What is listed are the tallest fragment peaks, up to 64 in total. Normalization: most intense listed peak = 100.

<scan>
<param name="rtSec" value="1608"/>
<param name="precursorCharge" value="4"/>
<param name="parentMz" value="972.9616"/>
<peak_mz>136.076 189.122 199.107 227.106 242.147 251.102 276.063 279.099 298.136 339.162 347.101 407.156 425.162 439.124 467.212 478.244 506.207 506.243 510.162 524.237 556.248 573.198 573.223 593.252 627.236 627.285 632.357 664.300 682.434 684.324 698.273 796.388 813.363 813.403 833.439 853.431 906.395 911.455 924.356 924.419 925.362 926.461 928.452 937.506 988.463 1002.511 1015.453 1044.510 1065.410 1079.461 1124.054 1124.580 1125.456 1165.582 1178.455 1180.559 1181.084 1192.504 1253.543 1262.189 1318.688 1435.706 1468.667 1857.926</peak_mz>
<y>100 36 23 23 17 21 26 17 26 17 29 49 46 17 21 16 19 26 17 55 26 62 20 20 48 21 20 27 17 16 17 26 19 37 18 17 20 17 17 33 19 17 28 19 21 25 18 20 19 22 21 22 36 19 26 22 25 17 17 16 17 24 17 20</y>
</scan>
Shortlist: {"EDPTVSALLTSEKDWQGFLELYLQNSPEAC(cam)DYGL": "60%", "something else": "40%"}
Neutral mass: 3887.817 Da
Annotation:
136.08  imm Y
189.12  y2+
298.14  int PEA
347.10  int AC(cam)D
425.16  b4-H2O+
439.12  int C(cam)DY
467.21  y4+
510.16  int AC(cam)DY
524.24  b5-H2O+
573.20  int PEAC(cam)D
627.24  y5+
698.27  y6+
813.40  b8+
1124.05  b20++
1125.46  y10+

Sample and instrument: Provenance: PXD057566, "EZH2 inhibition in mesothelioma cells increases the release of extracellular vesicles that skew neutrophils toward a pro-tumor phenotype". The material is from Homo sapiens. Experimental condition: strain: MSTO-211H; health: malignant pleural mesothelioma; material: spheroid cell lysate; treatment: EPZ-6438 (tazemetostat); dose: 10 µM; time: 72 h; setting: multicellular spheroids; method: micro-LC C18, TripleTOF 5600+, positive mode. Digestion enzyme: trypsin.